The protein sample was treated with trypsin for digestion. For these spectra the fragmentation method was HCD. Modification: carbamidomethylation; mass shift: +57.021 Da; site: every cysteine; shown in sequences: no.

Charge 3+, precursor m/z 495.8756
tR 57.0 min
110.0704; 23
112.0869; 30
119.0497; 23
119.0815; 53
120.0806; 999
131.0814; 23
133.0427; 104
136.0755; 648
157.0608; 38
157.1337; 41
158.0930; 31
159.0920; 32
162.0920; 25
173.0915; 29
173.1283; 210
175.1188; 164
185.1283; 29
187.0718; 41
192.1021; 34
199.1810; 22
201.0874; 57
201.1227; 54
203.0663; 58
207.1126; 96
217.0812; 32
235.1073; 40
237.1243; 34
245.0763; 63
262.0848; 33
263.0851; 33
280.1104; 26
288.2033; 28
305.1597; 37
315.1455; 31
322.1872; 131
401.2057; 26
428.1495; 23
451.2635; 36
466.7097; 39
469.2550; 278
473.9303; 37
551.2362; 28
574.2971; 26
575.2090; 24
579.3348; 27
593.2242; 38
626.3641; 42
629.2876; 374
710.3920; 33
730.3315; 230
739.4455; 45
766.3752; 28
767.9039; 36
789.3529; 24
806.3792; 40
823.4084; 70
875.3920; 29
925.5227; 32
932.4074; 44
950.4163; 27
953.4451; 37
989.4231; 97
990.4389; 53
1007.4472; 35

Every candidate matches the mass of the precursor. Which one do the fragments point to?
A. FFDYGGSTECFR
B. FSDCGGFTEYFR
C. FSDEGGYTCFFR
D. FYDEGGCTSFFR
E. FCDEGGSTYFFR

C. Matched ions (b and y): 2 for A, 3 for B, 10 for C, 3 for D and 3 for E.

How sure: confident
Explained peaks:
mz,ion
112.09,Imm-R-NH3
120.08,Imm-F
133.04,Imm-C(cam)
136.08,Imm-Y
158.09,y1-NH3
175.12,y1
187.07,int(EG)
203.07,int(SD)
207.11,a2
217.08,int(DE-CO)
235.11,b2
245.08,int(DE)
262.08,int(TC)
305.16,y2-NH3
315.15,y4²⁺
322.19,y2
466.71,y7-H2O²⁺
469.26,y3
575.21,b6-H2O
593.22,b6
629.29,y4
730.33,y5
875.39,y6-H2O
932.41,y7-H2O
950.42,y7
989.42,y8-H2O
1007.45,y8